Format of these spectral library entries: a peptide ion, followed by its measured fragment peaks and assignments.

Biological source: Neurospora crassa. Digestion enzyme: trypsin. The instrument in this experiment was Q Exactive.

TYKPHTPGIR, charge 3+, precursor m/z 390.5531
mz=101.071, intensity=13
mz=102.056, intensity=5
mz=104.053, intensity=15
mz=110.072, intensity=83, assignment=immonium H
mz=115.087, intensity=9
mz=120.081, intensity=15
mz=129.103, intensity=100
mz=130.087, intensity=20
mz=136.076, intensity=41, assignment=immonium Y
mz=147.113, intensity=24
mz=149.024, intensity=12
mz=158.092, intensity=5, assignment=y_1-NH3
mz=175.119, intensity=40, assignment=y_1
mz=183.150, intensity=5
mz=209.140, intensity=9
mz=221.104, intensity=7, assignment=internal HT-H2O
mz=221.642, intensity=9, assignment=y_4 2+
mz=226.156, intensity=5, assignment=internal KP
mz=235.120, intensity=38, assignment=internal PH
mz=237.123, intensity=51, assignment=a_2
mz=239.114, intensity=5, assignment=internal HT
mz=249.099, intensity=13
mz=260.196, intensity=11
mz=267.110, intensity=9
mz=272.171, intensity=31, assignment=y_5 2+
mz=286.812, intensity=5
mz=289.163, intensity=5
mz=331.691, intensity=26, assignment=y_6-H2O 2+
mz=345.223, intensity=10, assignment=y_3
mz=380.219, intensity=17, assignment=y_7-H2O 2+
mz=388.228, intensity=5
mz=425.251, intensity=5, assignment=y_4-NH3
mz=442.280, intensity=46, assignment=y_4
mz=446.251, intensity=5
mz=499.298, intensity=5
mz=543.324, intensity=12, assignment=y_5
mz=662.374, intensity=5, assignment=y_6-H2O
mz=673.396, intensity=13
mz=772.461, intensity=5
mz=777.428, intensity=9, assignment=y_7
Conf.: confident

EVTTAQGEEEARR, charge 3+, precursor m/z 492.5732
mz=101.072, intensity=32, assignment=immonium Q
mz=102.056, intensity=27, assignment=a_1
mz=110.072, intensity=100
mz=112.051, intensity=37
mz=112.087, intensity=16, assignment=immonium R-NH3
mz=115.087, intensity=17
mz=129.103, intensity=90
mz=130.087, intensity=31
mz=136.062, intensity=60
mz=136.076, intensity=17
mz=143.118, intensity=72
mz=147.113, intensity=22
mz=157.098, intensity=20
mz=159.077, intensity=17
mz=171.113, intensity=23
mz=175.120, intensity=98, assignment=y_1
mz=181.097, intensity=16
mz=183.114, intensity=58
mz=185.092, intensity=27
mz=196.624, intensity=18
mz=199.108, intensity=18
mz=201.124, intensity=74, assignment=a_2
mz=229.118, intensity=15, assignment=b_2
mz=395.193, intensity=15, assignment=y_6 2+
mz=423.708, intensity=41, assignment=y_7 2+
mz=424.721, intensity=18
mz=478.730, intensity=16, assignment=y_8-H2O 2+
mz=479.227, intensity=35, assignment=y_8-NH3 2+
mz=487.300, intensity=35
mz=487.736, intensity=30, assignment=y_8 2+
mz=488.253, intensity=27
mz=523.257, intensity=84, assignment=y_9 2+
mz=573.780, intensity=46, assignment=y_10 2+
mz=602.300, intensity=56
mz=624.298, intensity=59, assignment=y_11 2+
mz=652.315, intensity=23
mz=684.419, intensity=27
mz=795.445, intensity=16
mz=812.479, intensity=23
mz=829.374, intensity=20, assignment=y_7-NH3
Conf.: confident